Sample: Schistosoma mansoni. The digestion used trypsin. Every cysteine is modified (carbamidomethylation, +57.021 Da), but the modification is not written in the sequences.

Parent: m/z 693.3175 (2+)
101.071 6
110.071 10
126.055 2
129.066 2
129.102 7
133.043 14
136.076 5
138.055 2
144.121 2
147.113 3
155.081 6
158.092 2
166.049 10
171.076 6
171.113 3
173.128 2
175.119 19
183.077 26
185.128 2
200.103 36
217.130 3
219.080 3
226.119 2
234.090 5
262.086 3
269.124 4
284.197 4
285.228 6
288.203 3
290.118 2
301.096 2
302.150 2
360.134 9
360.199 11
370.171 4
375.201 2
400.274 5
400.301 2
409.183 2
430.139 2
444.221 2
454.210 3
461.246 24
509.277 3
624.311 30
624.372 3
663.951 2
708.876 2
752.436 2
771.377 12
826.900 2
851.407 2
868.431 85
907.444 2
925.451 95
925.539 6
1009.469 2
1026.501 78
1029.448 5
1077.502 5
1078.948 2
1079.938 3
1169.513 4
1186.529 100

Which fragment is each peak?
175.119 = y1 | 360.199 = y3 | 461.246 = y4 | 624.311 = y5 | 771.377 = y6 | 868.431 = y7 | 925.451 = y8 | 1026.501 = y9 | 1186.529 = y10 | 200.103 = b2 | 360.134 = b3 | 158.092 = y1-NH3 | 444.221 = y4-NH3 | 851.407 = y7-NH3 | 907.444 = y8-H2O | 1009.469 = y9-NH3 | 1169.513 = y10-NH3 | 183.077 = b2-NH3 | 155.081 = int. GP | 234.090 = int. CT-CO | 262.086 = int. CT | 302.150 = int. GPF | 101.071 = imm Q | 133.043 = imm C(cam) | 136.076 = imm Y

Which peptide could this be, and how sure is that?
AQCTGPFYTGQR
Chance of being right: 99%

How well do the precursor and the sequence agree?
Calculated m/z 693.3170 implies an error of +0.8 ppm.

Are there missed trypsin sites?
It has none.

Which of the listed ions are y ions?
y1, y3, y4, y5, y6, y7, y8, y9 and y10.

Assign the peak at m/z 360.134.
The ion b3 accounts for m/z 360.134: the first 3 residues (AQC), charge 1+.